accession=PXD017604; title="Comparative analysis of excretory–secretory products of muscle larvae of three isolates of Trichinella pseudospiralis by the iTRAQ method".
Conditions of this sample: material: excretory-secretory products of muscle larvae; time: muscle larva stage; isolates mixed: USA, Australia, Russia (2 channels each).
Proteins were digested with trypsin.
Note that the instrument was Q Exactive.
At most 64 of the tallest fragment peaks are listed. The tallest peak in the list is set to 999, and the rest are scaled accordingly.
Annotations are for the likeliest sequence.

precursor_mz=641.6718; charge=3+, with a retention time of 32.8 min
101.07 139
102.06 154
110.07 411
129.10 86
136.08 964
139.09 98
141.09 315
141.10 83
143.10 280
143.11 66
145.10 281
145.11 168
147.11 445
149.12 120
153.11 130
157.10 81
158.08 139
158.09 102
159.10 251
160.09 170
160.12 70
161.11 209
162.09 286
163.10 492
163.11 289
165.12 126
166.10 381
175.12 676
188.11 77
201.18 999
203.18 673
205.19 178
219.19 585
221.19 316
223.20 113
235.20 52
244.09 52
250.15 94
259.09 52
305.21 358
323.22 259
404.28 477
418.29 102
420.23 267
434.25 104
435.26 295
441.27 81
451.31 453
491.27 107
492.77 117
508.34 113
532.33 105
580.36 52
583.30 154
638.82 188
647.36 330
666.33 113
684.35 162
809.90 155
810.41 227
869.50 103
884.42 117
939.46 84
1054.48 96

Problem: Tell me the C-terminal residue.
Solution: Arginine, R.

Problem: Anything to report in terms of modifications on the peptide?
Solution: Yes; an iTRAQ 8-plex tag on the N-terminus and an iTRAQ 8-plex tag on K8.

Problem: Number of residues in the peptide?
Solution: A total of 10 residues.

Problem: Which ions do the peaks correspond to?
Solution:
175.12	y1
869.50	y4
435.26	y4(2+)
492.77	y5(2+)
638.82	y7(2+)
404.28	b1
532.33	b2
647.36	b3
810.41	b4
939.46	b5
1054.48	b6
158.09	y1-NH3
101.07	Imm-Q
102.06	Imm-E
136.08	Imm-Y
305.21	cleaved tag

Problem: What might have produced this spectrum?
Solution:
* [+304.2054]-VQDYEDFK[+304.2054]DR (confidence 99%)

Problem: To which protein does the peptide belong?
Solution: Thioredoxin, mitochondrial (Txn2, A0A0V0XJ14), residues 163 to 172.

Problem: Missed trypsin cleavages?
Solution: Missed after K8; count 1.

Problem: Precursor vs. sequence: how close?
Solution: Calculated m/z 641.6738 implies an error of -3.1 ppm.